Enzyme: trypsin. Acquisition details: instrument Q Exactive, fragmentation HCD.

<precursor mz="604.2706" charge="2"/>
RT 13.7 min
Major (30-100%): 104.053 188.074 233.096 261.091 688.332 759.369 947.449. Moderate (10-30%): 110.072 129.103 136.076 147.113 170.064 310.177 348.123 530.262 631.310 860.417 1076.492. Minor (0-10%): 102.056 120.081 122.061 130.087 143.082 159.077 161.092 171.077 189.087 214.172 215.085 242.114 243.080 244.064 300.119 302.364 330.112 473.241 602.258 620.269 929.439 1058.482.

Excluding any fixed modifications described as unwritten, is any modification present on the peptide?
No reportable modification.

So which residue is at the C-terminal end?
Lysine, K.

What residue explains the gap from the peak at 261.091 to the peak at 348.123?
Peak-to-peak difference 87.032; matches serine (S), residue mass 87.032.

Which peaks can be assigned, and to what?
  147.11 y1 +K
  310.18 y2 +Y
  473.24 y3 +Y
  530.26 y4 +G
  631.31 y5 +T
  688.33 y6 +G
  759.37 y7 +A
  860.42 y8 +T
  947.45 y9 +S
  1076.49 y10 +E
  261.09 b2 +ME
  348.12 b3 +S
  129.10 y1-18
  130.09 y1-17
  929.44 y9-18
  1058.48 y10-18
  243.08 b2-18
  330.11 b3-18
  233.10 a2
  159.08 int. GT
  161.09 int. ST-28
  171.08 int. ST-18
  189.09 int. ST
  102.06 immonium E
  104.05 immonium M
  136.08 immonium Y

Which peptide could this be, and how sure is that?
#1 MESTAGTGYYK	secure

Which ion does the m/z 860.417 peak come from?
m/z 860.417: y8, the last 8 residues (TAGTGYYK), charge 1+.

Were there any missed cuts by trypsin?
Zero.